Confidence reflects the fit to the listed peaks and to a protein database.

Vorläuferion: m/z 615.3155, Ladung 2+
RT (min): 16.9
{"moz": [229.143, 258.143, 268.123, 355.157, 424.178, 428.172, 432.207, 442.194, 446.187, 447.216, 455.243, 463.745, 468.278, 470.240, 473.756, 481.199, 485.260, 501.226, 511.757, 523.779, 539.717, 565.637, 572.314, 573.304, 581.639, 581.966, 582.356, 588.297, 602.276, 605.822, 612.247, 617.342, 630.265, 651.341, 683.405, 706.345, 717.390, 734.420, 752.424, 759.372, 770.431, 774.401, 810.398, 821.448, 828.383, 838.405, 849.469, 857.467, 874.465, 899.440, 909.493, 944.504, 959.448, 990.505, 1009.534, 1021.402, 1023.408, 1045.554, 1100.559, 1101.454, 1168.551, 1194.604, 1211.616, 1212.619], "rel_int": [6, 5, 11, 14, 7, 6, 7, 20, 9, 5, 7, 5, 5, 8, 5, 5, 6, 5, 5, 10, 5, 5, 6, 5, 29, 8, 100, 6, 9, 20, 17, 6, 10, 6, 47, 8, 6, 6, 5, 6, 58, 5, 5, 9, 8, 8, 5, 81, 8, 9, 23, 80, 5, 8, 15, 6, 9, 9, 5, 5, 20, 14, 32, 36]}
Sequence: (ac)-AATSSSTPPLQK
Confidence: 0.99
Other contenders: none
Monoisotopic mass: 1228.6299 Da | Precursor mass error: -11.0 ppm | Share of listed intensity explained: 49% | Cleavages seen: 6 of 11 | Protein: Septin-type G domain-containing protein (PDIGIT_LOCUS8741, A0A9W4UGA9) | Species: Periconia digitata | Residues the ladder does not order: A1-A2, P8-K12
Peak identities:
* 582.36 = y5
* 683.41 = y6
* 770.43 = y7
* 857.47 = y8
* 944.50 = y9
* 1045.55 = y10
* 468.28 = y4-17
* 752.42 = y7-18
* 463.75 = y9-18^2+
* 268.12 = b3-18
* 355.16 = b4-18
* 442.19 = b5-18
* 630.27 = b7-18
* 258.14 = a3

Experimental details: The sample originates from Periconia digitata. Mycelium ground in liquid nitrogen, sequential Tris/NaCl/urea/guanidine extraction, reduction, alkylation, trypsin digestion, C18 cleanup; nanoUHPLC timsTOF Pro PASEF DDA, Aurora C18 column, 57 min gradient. Sample conditions: strain: Y3 (CNCM I-4278); material: mycelium. Protease for the digest: trypsin. The measurements were made on timsTOF Pro.